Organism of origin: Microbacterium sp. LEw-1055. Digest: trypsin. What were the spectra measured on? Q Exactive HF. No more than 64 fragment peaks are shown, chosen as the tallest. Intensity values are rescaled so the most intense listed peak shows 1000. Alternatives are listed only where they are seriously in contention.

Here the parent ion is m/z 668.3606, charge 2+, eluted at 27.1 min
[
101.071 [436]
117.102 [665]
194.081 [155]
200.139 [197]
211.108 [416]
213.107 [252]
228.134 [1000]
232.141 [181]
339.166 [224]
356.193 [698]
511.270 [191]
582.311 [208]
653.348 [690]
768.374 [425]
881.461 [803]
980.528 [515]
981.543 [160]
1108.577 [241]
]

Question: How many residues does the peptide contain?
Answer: It contains 13 residues.

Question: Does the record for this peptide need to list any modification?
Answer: No, there is none to report.

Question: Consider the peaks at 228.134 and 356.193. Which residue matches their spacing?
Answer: The spacing of 128.059 matches glutamine (Q), whose residue mass is 128.059.

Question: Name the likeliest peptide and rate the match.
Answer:
* VQQVLDAAAAHGR [very strong, 99%]

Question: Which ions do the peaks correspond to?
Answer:
Q immonium: 101.071
a2: 200.139
b2-NH3: 211.108
b2: 228.134
y2: 232.141
b3-NH3: 339.166
b3: 356.193
y5: 511.270
y6: 582.311
y7: 653.348
y8: 768.374
y9: 881.461
y10: 980.528
y11: 1108.577